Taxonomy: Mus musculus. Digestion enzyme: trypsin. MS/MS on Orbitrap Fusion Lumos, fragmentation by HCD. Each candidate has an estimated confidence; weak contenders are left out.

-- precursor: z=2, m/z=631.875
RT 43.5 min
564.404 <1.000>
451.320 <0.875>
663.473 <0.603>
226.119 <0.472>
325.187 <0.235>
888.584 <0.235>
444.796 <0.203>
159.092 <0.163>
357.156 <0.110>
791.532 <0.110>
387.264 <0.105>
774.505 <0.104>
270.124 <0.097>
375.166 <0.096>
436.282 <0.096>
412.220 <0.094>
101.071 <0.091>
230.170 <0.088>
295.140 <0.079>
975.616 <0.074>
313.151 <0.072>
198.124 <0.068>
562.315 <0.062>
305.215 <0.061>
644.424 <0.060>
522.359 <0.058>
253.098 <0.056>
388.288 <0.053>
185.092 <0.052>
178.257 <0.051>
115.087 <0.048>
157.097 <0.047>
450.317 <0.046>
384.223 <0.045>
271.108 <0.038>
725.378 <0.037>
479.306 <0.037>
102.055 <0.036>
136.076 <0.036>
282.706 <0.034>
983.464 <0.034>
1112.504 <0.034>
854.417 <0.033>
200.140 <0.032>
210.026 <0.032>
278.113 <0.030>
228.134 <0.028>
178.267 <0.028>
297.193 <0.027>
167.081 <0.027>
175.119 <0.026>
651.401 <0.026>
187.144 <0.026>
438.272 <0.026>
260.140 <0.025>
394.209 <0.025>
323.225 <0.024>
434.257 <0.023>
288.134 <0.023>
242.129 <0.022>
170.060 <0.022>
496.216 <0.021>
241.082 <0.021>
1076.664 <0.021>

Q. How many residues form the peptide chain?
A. Its length is 8 residues.

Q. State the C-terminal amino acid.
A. Lysine (K).

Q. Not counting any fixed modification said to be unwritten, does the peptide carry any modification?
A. Yes, it is modified: a TMTpro tag on K8.

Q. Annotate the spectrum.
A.
451.32  y1
564.40  y2
663.47  y3
791.53  y4
888.58  y5
444.80  y5(2+)
975.62  y6
1076.66  y7
288.13  b2
375.17  b3
774.51  y4-NH3
436.28  y5-NH3(2+)
479.31  y6-H2O(2+)
270.12  b2-H2O
357.16  b3-H2O
260.14  a2
157.10  internal SP-CO
167.08  internal SP-H2O
185.09  internal SP
198.12  internal PQ-CO
200.14  internal QV-CO
226.12  internal PQ
228.13  internal QV
295.14  internal SPQ-H2O
313.15  internal SPQ
325.19  internal PQV
412.22  internal SPQV
438.27  internal PQVI
101.07  Q immonium
159.09  W immonium
305.22  whole tag

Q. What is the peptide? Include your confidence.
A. WTSPQVIK[TMTpro]
Match confidence: very high, 99%